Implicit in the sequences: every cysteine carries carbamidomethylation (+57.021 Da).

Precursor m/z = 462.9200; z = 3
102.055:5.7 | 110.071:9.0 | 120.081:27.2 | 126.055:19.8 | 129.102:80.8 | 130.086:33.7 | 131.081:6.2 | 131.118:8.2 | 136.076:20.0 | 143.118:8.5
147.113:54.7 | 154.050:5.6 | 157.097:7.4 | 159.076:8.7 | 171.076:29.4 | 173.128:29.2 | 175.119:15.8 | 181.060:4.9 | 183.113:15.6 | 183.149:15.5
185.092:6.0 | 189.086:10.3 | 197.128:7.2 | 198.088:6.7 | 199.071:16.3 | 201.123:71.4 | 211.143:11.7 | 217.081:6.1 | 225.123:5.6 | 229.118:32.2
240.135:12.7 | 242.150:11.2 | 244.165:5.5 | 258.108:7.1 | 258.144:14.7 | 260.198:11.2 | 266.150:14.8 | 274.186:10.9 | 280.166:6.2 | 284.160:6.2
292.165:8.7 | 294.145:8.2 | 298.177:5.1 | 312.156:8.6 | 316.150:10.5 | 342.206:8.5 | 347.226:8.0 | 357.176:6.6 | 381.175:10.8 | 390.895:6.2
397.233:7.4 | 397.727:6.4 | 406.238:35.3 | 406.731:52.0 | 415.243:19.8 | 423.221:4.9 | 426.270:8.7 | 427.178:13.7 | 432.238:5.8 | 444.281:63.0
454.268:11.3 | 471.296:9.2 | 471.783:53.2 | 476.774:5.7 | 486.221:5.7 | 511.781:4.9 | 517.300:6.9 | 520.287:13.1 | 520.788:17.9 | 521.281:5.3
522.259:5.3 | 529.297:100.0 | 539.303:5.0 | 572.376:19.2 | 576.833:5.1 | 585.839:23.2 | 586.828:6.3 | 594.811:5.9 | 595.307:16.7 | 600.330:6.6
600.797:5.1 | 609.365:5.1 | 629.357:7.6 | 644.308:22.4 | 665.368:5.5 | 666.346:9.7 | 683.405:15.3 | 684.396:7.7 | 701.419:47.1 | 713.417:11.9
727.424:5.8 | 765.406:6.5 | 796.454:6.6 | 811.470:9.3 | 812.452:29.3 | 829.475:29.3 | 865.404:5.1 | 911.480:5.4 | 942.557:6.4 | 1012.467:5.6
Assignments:
- 102.055: a1
- 129.102: y1-H2O
- 130.086: y1-NH3
- 147.113: y1
- 157.097: internal PS-CO
- 173.128: internal SL-CO
- 183.113: internal SL-H2O
- 185.092: internal PS
- 189.086: a2
- 199.071: b2-H2O
- 201.123: internal SL
- 217.081: b2
- 229.118: internal LD
- 240.135: internal EK-H2O
- 242.150: internal LQ
- 258.108: internal QE
- 258.144: internal EK
- 260.198: y2
- 280.166: internal PSI-H2O
- 298.177: internal PSI
- 312.156: b3-H2O
- 316.150: internal SLD
- 342.206: y6-H2O^2
- 347.226: y3
- 357.176: internal DLQ
- 390.895: y10^3
- 406.238: y7-H2O^2
- 406.731: y7-NH3^2
- 415.243: y7^2
- 426.270: y4-H2O
- 427.178: b4-H2O
- 444.281: y4
- 471.783: y8^2
- 486.221: internal DLQE
- 520.287: y9-H2O^2
- 520.788: y9-NH3^2
- 529.297: y9^2
- 572.376: y5
- 576.833: y10-H2O^2
- 585.839: y10^2
- 629.357: y11^2
- 683.405: y6-H2O
- 684.396: y6-NH3
- 701.419: y6
- 811.470: y7-H2O
- 812.452: y7-NH3
- 829.475: y7
- 942.557: y8
Top hit: ESLDLQEKPSIK
Assignment confidence: 99%
Mods: none
Monoisotopic mass: 1385.7402 Da
Precursor error: -1.5 ppm

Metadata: Sample conditions: run type: standard. Fragmentation by HCD. The sample consists of synthetic peptides.